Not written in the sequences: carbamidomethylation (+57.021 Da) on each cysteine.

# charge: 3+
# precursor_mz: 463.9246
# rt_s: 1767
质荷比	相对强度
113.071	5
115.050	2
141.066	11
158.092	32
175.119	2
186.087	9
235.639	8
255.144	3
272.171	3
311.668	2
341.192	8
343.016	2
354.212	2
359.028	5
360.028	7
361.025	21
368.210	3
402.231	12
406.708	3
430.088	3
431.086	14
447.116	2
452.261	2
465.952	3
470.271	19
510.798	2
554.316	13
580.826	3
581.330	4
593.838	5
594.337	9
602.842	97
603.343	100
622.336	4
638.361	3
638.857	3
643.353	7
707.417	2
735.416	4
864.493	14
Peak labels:
ion	m/z
y1 +R	175.119
y2 +P	272.171
y4 +PT	470.271
y4++	235.639
y8	864.493
y9++ +R	510.798
y10++ +S	554.316
y11++ +P	602.842
y11+++	402.231
y12++ +A	638.361
b2 +NA	186.087
y4-H2O	452.261
y11-H2O++	593.838
a2	158.092
a3	255.144
internal PSR	341.192
y11++ isotope	603.343
y12++ isotope	638.857
Peptide matches:
#1 NAPSRPPSLPTPR | confident, 99%
Modified residues: none
Elemental formula: C60H100N20O18
Calculated mass: 1388.7524 Da
Error: -0.3 ppm
Species: Homo sapiens
Precursor neutral mass: 1388.752 Da
Residues whose order the peaks leave open: P6-L9, P10-T11

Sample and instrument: The material is from Homo sapiens. Cleavage enzyme: trypsin. The peptide ions were fragmented by HCD.